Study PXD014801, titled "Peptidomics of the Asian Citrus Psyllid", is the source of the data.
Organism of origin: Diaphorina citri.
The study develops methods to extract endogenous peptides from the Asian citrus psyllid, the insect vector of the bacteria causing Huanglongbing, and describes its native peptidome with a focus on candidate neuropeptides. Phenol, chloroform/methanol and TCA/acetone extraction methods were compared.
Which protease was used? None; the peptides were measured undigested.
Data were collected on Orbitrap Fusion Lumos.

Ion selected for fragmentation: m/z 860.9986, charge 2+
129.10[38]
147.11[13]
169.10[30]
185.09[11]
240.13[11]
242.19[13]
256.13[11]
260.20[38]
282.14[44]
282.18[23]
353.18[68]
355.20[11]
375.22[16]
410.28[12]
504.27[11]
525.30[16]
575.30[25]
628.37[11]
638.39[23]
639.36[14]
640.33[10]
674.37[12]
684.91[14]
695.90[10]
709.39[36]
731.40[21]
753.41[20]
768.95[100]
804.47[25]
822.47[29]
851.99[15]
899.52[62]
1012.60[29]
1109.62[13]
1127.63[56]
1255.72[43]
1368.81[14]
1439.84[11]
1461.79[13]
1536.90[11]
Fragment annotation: {"147.11": "y1 +K", "260.20": "y2 +L", "375.22": "y3 +D", "504.27": "y4 +E", "575.30": "y5 +A", "674.37": "y6 +V", "899.52": "y8 +PK", "1012.60": "y9 +L", "1127.63": "y10 +D", "1255.72": "y11 +K", "628.37": "y11++", "1368.81": "y12 +L", "684.91": "y12++", "1439.84": "y13 +A", "1536.90": "y14 +P", "768.95": "y14++", "804.47": "y15++ +A", "185.09": "b2 +(ac)-AA", "282.14": "b3 +P", "353.18": "b4 +A", "709.39": "b7 +LKD", "822.47": "b8 +L", "1461.79": "b14", "731.40": "b14++", "129.10": "y1-H2O", "242.19": "y2-H2O", "1109.62": "y10-H2O", "851.99": "parent-H2O++", "169.10": "internal AP", "240.13": "internal APA", "282.18": "internal PAL", "410.28": "internal PALK", "525.30": "internal PALKD", "638.39": "internal PALKDL", "640.33": "internal PKVAED"}
Top hit: (ac)-AAPALKDLPKVAEDLK
Confidence: confident
Molecular formula: C78H133N19O24 | Mass error: +3.2 ppm | Backbone bonds with an ion: 14 of 15 | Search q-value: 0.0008 | Protein: Thymosin beta-like (LOC103524327, A0A1S3DTB0) | Organism: Diaphorina citri | Precursor neutral mass: 1719.983 Da | Residues the ladder does not order: P9-K10